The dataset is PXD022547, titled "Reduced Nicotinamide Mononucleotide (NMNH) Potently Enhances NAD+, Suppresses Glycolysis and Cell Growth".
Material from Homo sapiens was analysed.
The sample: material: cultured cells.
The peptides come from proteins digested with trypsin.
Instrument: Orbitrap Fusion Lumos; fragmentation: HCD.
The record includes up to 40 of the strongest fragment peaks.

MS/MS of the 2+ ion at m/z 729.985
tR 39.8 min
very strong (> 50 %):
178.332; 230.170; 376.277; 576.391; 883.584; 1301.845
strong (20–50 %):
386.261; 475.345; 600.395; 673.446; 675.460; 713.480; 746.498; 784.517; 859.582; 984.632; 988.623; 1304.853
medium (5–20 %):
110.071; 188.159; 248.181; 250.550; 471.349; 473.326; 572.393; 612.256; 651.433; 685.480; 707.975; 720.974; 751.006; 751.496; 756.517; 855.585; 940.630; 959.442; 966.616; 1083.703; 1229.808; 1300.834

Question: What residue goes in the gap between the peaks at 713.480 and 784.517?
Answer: The match is alanine (A): gap 71.037, residue mass 71.037.

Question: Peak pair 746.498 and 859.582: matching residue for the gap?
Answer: Between the peaks lies a gap of 113.084, matching leucine or isoleucine (L/I), for which the residue mass is 113.084.

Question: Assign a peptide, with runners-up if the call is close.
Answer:
* IK[+229.1629]EIAVTVK[+229.1629]	confident, 99%

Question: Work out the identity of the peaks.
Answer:
intact tag: 230.170
y1: 376.277
b2: 471.349
y2: 475.345
a3: 572.393
y3: 576.391
b3: 600.395
y8++: 673.446
y4: 675.460
a4: 685.480
b4: 713.480
p-H2O++: 720.974
y5: 746.498
a5: 756.517
b5: 784.517
a6: 855.585
y6: 859.582
b6: 883.584
b7-H2O: 966.616
b7: 984.632
y7: 988.623
b8: 1083.703

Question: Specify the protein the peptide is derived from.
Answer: T-complex protein 1 subunit eta (CCT7, Q99832), residues 136 to 144.

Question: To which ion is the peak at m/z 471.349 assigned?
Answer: The signal at m/z 471.349 corresponds to b2, namely the first 2 residues (IK), charge 1+.

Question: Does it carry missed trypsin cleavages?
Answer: Missed cleavage count: 1; located after K2.

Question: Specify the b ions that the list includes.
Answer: b2, b3, b4, b5, b6, b7 and b8.